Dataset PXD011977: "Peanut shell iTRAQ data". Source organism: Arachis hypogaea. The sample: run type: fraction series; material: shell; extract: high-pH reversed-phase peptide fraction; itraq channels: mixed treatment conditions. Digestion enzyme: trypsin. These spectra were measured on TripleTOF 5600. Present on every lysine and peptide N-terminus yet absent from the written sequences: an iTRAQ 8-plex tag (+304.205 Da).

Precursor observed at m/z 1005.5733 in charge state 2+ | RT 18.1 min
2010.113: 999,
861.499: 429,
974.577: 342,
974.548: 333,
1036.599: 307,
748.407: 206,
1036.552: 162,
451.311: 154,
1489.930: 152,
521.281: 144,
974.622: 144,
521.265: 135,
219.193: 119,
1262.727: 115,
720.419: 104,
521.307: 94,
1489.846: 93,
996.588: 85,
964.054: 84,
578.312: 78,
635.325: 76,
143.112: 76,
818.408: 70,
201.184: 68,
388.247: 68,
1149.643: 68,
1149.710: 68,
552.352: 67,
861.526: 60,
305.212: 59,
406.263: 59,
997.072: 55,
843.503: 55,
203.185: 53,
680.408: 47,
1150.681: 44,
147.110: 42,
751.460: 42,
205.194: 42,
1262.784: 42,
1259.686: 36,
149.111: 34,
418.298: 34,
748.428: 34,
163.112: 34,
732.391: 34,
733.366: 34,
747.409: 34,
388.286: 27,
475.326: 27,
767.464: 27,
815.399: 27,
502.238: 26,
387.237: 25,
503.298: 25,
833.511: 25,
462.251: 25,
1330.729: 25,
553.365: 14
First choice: TDGGILLPSTAQTK [0.99]
Chemical formula: C74[13C]14H152N22[15N]2O28; Intensity explained: 38%; Cleavages seen: 10 of 13
Fragment annotation:
305.212: tag ion
406.263: b1
451.311: y1
521.281: b2
578.312: b3
635.325: b4
720.419: a5
748.407: b5
751.460: y4
843.503: b6-H2O
861.499: b6
974.577: b7
996.588: precursor-H2O++
997.072: precursor-NH3++
1036.599: y7
1262.784: y9
1330.729: b11